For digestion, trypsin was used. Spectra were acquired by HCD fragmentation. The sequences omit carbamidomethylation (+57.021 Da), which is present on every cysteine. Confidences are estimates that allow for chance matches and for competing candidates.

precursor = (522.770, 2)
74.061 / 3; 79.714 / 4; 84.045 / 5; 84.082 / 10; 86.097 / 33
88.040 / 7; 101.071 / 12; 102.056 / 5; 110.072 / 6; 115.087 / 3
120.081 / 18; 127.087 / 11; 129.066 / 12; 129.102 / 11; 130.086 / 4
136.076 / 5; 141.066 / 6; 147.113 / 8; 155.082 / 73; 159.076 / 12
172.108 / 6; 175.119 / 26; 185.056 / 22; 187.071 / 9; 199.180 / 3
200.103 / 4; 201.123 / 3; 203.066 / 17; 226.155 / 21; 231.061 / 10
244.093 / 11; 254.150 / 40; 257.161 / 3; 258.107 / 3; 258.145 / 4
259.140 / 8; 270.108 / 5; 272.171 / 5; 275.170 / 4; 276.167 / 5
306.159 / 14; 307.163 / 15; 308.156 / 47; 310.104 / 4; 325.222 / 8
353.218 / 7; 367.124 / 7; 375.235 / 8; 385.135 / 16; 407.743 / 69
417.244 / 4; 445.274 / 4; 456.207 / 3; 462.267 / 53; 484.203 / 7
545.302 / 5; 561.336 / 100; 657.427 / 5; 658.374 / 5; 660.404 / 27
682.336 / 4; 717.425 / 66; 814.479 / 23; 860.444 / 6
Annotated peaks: y1 +R 175.119 | y2 +T 276.167 | y3 +V 375.235 | y4 +S 462.267 | y5 +V 561.336 | y6 +V 660.404 | y7 +G 717.425 | y8 +P 814.479 | y8 2+ 407.743 | b2 +DD 231.061 | b4 +PG 385.135 | b5 +V 484.203 | y2-NH3 259.140 | b3-H2O 310.104 | b4-H2O 367.124 | a1 88.040 | a2 203.066 | a5 456.207 | PG-CO internal 127.087 | PG internal 155.082 | VT internal 201.123 | PGV internal 254.150 | DPG internal 270.108 | PGVV internal 353.218 | immonium T 74.061
Shortlist:
* DDPGVVSVTR (0.99)
Modified residues: none; Calculated monoisotopic mass: 1043.5247 Da; Order taken from the database: none